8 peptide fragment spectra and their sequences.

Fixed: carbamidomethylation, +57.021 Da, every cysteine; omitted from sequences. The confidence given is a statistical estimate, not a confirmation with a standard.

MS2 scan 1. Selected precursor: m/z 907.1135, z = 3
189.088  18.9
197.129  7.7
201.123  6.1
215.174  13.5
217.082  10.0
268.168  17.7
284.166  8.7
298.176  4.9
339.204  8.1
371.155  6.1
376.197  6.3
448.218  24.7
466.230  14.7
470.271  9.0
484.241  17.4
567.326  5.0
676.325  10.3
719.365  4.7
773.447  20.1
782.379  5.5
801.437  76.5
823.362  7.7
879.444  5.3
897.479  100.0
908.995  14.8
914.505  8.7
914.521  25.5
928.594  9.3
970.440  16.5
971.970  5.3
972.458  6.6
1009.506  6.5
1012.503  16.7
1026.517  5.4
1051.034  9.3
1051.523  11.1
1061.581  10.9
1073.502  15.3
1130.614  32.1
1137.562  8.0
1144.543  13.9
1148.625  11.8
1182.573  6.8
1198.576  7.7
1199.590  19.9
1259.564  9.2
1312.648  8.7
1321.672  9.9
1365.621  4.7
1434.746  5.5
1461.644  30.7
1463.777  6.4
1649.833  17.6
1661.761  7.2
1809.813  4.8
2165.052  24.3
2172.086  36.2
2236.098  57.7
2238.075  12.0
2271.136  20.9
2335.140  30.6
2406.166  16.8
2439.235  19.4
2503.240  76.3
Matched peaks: 448.22 (y4), 676.33 (y6 +LD), 823.36 (y7 +M(ox)), 970.44 (y8 +F), 1182.57 (y10 +LV), 1649.83 (y14), 2165.05 (y18), 2236.10 (y19 +A), 2335.14 (y20 +V), 2406.17 (y21 +A), 2503.24 (y22 +P), 217.08 (b2 +SE), 484.24 (b5 +PAV), 2172.09 (y19-CH4SO), 2439.24 (y22-CH4SO), 466.23 (b5-H2O), 1199.59 (b22-H2O++), 189.09 (a2), 268.17 (internal PAV), 339.20 (internal PAVA)
Assignment: SEPAVANCIQRPVDLVFM(ox)LDGSER
Estimated confidence: 90%
Other possibilities: none found
Modified residues: oxidation on M18 | Cleavages seen: 11 of 23 | Residues whose order the peaks leave open: S1-E2, N7-Q10, R11-D14, L15-V16, L19-D20, G21-R24

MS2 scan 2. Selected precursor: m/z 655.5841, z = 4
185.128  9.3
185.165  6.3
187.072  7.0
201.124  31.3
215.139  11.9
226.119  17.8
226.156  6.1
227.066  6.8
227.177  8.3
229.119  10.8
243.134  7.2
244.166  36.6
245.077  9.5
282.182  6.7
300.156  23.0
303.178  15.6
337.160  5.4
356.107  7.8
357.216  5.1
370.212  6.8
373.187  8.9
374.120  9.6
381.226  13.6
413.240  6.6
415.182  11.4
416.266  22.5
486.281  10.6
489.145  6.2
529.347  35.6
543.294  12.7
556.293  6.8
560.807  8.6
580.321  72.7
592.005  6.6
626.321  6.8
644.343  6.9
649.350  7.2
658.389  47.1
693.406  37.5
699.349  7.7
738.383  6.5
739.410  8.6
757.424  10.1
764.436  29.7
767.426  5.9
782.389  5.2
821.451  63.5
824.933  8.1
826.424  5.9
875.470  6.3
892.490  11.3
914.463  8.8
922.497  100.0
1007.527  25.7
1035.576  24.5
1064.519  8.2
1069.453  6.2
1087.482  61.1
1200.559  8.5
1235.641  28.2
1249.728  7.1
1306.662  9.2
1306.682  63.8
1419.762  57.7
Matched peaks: 244.17 (y2 +PK), 381.23 (y3 +H), 580.32 (y6 +GAA), 693.41 (y7 +L), 764.44 (y8 +A), 1007.53 (y10 +DQ), 560.81 (y11++ +L), 1235.64 (y12 +D), 1306.68 (y13 +A), 1419.76 (y14 +I), 201.12 (b2 +LS), 357.22 (b4 +VG), 1087.48 (b10), 1200.56 (b11 +I), 226.16 (y2-H2O), 875.47 (y9-NH3), 282.18 (b3-H2O), 185.13 (internal IA), 187.07 (internal AD), 215.14 (internal LE-CO), 227.07 (internal ED-H2O), 227.18 (internal II), 229.12 (internal DI), 243.13 (internal LE), 245.08 (internal ED), 300.16 (internal GLE), 337.16 (internal GAAH), 356.11 (internal EDE-H2O), 374.12 (internal EDE), 413.24 (internal DIIA), 415.18 (internal GLED), 489.15 (internal DEED)
Assignment: LSVGLEDEEDIIADLDQALGAAHPK
Estimated confidence: 99%
Other possibilities: none found
Modified residues: none | Cleavages seen: 13 of 24 | Residues whose order the peaks leave open: L1-S2, V3-G4, L5-D10, D16-Q17, G20-A22, P24-K25

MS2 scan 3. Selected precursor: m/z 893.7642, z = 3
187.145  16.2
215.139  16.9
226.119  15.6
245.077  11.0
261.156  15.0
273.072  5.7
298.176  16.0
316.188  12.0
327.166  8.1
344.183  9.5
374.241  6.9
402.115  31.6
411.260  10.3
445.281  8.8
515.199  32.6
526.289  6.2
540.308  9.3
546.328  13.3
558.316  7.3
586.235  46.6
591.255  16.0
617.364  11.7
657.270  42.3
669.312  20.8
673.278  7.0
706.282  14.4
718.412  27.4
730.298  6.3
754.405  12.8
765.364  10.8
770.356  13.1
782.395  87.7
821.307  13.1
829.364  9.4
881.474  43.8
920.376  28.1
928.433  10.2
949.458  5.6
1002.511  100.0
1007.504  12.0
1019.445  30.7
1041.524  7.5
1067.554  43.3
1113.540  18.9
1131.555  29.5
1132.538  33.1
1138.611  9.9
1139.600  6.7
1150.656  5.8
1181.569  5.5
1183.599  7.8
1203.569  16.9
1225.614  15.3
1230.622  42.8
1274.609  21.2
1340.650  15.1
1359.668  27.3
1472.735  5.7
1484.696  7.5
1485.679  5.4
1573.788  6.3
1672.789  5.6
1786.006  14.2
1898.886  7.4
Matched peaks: 261.16 (y2 +NK), 374.24 (y3 +I), 445.28 (y4 +A), 546.33 (y5 +T), 617.36 (y6 +A), 718.41 (y7 +T), 881.47 (y8 +Y), 1067.55 (y9 +W), 1225.61 (y11 +SA), 1340.65 (y12 +D), 1484.70 (y14 +GS), 1672.79 (y16 +TS), 949.46 (y18++ +PQ), 669.31 (b6), 782.40 (b7 +I), 1007.50 (b9 +PQ), 1203.57 (y22-NH3++), 765.36 (b7-NH3), 754.41 (a7), 327.17 (internal PQT)
Assignment: GQAHFQIPQTSGSDSAWYTATAINK
Estimated confidence: 99%
Other possibilities: none found
Modified residues: none | Cleavages seen: 14 of 24 | Residues whose order the peaks leave open: G1-Q6, P8-Q9, T10-S11, G12-S13, S15-A16, N24-K25

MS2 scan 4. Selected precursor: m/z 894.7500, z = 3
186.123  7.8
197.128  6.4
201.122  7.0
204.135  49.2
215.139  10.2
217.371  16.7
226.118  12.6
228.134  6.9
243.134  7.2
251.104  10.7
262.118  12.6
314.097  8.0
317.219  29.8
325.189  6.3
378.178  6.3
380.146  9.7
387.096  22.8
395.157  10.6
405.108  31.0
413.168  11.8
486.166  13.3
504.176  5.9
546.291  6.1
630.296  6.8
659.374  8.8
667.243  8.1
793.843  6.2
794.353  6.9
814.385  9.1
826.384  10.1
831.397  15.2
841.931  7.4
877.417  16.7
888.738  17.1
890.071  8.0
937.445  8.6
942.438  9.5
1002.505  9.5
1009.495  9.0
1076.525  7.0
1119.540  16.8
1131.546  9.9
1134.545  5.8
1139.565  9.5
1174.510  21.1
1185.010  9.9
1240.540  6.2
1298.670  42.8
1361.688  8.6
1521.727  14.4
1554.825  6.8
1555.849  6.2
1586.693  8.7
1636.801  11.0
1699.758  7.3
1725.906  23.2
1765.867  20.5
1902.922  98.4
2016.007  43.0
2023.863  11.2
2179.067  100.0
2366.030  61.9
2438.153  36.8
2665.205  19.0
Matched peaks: 204.14 (y2 +GK), 317.22 (y3 +I), 546.29 (y5 +ND), 659.37 (y6 +L), 1636.80 (y14), 1765.87 (y15 +E), 1902.92 (y16 +H), 2016.01 (y17 +L), 2179.07 (y18 +Y), 1139.57 (y19++ +V), 2438.15 (y20 +C), 405.11 (b3 +EDC), 504.18 (b4 +V), 667.24 (b5 +Y), 2023.86 (b16), 2366.03 (b19 +LND), 186.12 (y2-H2O), 387.10 (b3-H2O), 486.17 (b4-H2O), 1174.51 (b19-H2O++), 888.74 (p-H2O+++), 228.13 (internal LN)
Assignment: EDCVYLHEETERAEYVLNDIGK
Estimated confidence: 99%
Other possibilities: none found
Modified residues: only the fixed ones | Cleavages seen: 11 of 21 | Residues whose order the peaks leave open: E1-D2, E9-V16, N18-D19, G21-K22

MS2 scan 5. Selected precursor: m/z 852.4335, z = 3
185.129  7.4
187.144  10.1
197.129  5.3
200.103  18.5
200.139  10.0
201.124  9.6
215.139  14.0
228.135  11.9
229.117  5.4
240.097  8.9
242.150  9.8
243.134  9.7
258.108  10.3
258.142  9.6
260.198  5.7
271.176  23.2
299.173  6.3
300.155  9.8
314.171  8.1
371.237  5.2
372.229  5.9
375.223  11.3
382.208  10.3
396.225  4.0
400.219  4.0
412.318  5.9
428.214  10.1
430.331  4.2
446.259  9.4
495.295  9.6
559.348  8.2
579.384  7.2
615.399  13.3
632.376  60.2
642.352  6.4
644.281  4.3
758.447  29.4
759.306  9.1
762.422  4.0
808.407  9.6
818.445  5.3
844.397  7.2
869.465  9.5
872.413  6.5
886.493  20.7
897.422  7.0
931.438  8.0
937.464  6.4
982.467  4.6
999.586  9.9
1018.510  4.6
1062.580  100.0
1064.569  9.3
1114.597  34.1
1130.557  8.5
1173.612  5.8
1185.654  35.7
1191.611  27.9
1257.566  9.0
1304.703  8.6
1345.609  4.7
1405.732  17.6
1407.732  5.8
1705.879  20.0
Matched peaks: 260.20 (y2 +LK), 375.22 (y3 +D), 446.26 (y4 +A), 559.35 (y5 +I), 758.45 (y7 +AQ), 886.49 (y8 +Q), 999.59 (y9 +L), 1114.60 (y10 +D), 1185.65 (y11 +A), 243.13 (b2 +LE), 314.17 (b3 +A), 644.28 (b6 +ESN), 759.31 (b7 +D), 872.41 (b8 +L), 1257.57 (b11 +QEQ), 869.47 (y8-NH3), 982.47 (b9-H2O), 215.14 (a2), 300.16 (internal IAD), 428.21 (internal QIAD)
Assignment: LEAESNDLQEQIADLQAQIADLK
Estimated confidence: 99%
Other possibilities: none found
Modified residues: none | Cleavages seen: 15 of 22 | Residues whose order the peaks leave open: L1-E2, E4-N6, Q9-Q11, A17-Q18, L22-K23

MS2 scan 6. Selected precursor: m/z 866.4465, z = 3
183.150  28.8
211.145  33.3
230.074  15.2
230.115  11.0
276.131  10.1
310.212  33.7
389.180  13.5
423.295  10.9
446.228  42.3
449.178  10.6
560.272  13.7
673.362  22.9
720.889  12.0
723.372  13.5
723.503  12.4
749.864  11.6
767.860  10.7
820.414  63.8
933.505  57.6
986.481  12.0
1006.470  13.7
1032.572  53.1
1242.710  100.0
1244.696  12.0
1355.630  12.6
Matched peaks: 446.23 (y4), 560.27 (y5 +N), 673.36 (y6 +L), 820.41 (y7 +F), 933.51 (y8 +I), 1032.57 (y9 +V), 1242.71 (y11 +PI), 1006.47 (b9), 1355.63 (b11 +WY), 183.15 (internal PI-CO), 211.15 (internal PI), 230.12 (internal TQ), 310.21 (internal PIV), 423.30 (internal PIVI)
Assignment: AVDTLNYTQWYPIVIFLNPDSK
Estimated confidence: 90%
Other possibilities: none found
Modified residues: none | Cleavages seen: 8 of 21 | Residues whose order the peaks leave open: A1-Q9, W10-Y11, P12-I13, P19-K22

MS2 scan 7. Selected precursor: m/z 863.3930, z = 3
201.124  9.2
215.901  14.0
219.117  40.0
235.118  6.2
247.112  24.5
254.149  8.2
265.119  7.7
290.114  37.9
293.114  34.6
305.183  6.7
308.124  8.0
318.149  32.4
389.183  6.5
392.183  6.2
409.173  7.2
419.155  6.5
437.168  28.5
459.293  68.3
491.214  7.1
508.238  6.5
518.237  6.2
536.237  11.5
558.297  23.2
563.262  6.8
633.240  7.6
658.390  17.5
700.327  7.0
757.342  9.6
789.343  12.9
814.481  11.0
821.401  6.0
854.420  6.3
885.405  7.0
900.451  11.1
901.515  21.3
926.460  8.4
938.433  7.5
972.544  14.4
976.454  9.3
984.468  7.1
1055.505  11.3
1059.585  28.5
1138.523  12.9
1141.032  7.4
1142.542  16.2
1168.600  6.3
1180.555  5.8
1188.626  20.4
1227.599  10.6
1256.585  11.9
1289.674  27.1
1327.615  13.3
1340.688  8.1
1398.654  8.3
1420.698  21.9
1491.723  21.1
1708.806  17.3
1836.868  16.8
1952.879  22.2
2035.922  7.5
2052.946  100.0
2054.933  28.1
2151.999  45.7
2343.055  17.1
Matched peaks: 459.29 (y4), 658.39 (y6 +AQ), 814.48 (y8 +GV), 901.52 (y9 +S), 972.54 (y10 +A), 1059.59 (y11 +S), 1188.63 (y12 +E), 1289.67 (y13 +T), 854.42 (y17++), 1836.87 (y18 +E), 976.45 (y19++ +D), 2052.95 (y20 +T), 2152.00 (y21 +V), 1141.03 (y22++ +E), 308.12 (b3 +GSY), 437.17 (b4 +E), 536.24 (b5 +V), 2035.92 (y20-NH3), 290.11 (b3-H2O), 419.16 (b4-H2O), 409.17 (a4), 508.24 (a5), 201.12 (internal VT), 265.12 (internal YE-CO), 293.11 (internal YE), 392.18 (internal YEV)
Assignment: GSYEVTDESEAMTESASGVAQPSKK
Estimated confidence: 99%
Other possibilities: none found
Modified residues: none | Cleavages seen: 14 of 24 | Residues whose order the peaks leave open: G1-Y3, S9-M12, G18-V19, A20-Q21, P22-K25

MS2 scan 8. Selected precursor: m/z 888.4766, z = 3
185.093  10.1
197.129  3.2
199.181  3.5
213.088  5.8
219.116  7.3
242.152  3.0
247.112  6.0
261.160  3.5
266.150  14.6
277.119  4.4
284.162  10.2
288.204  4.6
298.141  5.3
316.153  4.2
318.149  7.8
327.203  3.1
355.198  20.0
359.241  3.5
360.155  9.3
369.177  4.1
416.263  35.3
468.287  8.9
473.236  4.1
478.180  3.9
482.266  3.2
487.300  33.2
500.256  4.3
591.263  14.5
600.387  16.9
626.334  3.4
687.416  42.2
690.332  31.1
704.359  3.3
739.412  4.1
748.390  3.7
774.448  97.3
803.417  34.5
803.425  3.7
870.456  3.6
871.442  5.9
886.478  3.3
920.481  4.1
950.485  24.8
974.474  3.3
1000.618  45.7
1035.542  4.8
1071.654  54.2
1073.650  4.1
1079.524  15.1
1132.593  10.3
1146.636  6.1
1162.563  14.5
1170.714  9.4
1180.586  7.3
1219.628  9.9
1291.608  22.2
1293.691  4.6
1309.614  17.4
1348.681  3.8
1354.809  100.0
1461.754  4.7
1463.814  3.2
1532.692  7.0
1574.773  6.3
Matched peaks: 288.20 (y2 +LR), 359.24 (y3 +A), 416.26 (y4 +G), 487.30 (y5 +A), 600.39 (y6 +L), 687.42 (y7 +S), 774.45 (y8 +S), 1000.62 (y10 +LI), 1071.65 (y11 +A), 1170.71 (y12 +V), 1354.81 (y14 +PS), 247.11 (b2 +M(ox)V), 318.15 (b3 +A), 478.18 (b4 +C), 591.26 (b5 +I), 690.33 (b6 +V), 803.42 (b7 +L), 950.49 (b8 +F), 1079.52 (b9 +E), 1180.59 (b10 +T), 1309.61 (b11 +E), 626.33 (b6-CH4SO), 1162.56 (b10-H2O), 1291.61 (b11-H2O), 1574.77 (b14-H2O), 219.12 (a2), 185.09 (internal PS), 242.15 (internal LAG), 261.16 (internal LF), 266.15 (internal PSV-H2O), 277.12 (internal FE), 284.16 (internal PSV), 355.20 (internal PSVA)
Assignment: M(ox)VACIVLFETEPSVALISSLAGALR
Estimated confidence: 99%
Other possibilities: none found
Modified residues: oxidation on M1 | Cleavages seen: 20 of 24 | Residues whose order the peaks leave open: M1-V2, P12-S13, L24-R25

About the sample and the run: The material is from Danio rerio. The peptides come from proteins digested with trypsin. The measurements were made on Q Exactive HF. The software merged each recognised isotope cluster into one peak at charge 1.